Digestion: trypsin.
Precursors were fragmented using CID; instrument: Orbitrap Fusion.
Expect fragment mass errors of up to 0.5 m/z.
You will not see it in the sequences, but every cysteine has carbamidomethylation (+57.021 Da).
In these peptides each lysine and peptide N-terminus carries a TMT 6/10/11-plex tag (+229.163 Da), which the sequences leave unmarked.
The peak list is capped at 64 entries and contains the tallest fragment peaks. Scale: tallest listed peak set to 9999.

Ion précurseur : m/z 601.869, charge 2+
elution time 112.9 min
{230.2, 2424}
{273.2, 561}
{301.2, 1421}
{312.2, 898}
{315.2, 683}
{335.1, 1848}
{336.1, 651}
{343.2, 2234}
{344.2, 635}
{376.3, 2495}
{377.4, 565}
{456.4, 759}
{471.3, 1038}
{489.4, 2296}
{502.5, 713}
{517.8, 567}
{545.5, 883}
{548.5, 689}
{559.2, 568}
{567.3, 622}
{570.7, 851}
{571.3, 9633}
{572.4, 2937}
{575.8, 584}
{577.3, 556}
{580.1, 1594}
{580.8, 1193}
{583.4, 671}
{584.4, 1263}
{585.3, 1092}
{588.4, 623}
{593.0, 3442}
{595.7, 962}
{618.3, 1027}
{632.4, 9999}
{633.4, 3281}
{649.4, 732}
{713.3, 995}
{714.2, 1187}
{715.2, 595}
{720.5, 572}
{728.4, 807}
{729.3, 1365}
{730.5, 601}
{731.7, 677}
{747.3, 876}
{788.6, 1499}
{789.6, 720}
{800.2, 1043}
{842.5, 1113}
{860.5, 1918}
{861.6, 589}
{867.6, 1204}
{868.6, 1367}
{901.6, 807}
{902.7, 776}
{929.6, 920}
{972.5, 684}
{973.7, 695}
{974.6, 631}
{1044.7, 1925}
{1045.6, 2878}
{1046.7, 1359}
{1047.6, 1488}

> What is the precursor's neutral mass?
1201.723 Da, calculated as (m/z − 1.00728) × 2.

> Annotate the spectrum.
632.4	y6
747.3	y7 +D
860.5	y8 +L
343.2	b1 +I
456.4	b2 +L
571.3	b3 +D
842.5	b6 +TGI
929.6	b7 +S
315.2	a1
729.3	b5 or y7-18
593.0	parent-18^2+
572.4	b3 13C
633.4	y6 13C
861.6	y8 13C

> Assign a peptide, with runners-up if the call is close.
ILDTGISVR
Confidence: confident, 99%

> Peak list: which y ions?
y6, y7 and y8.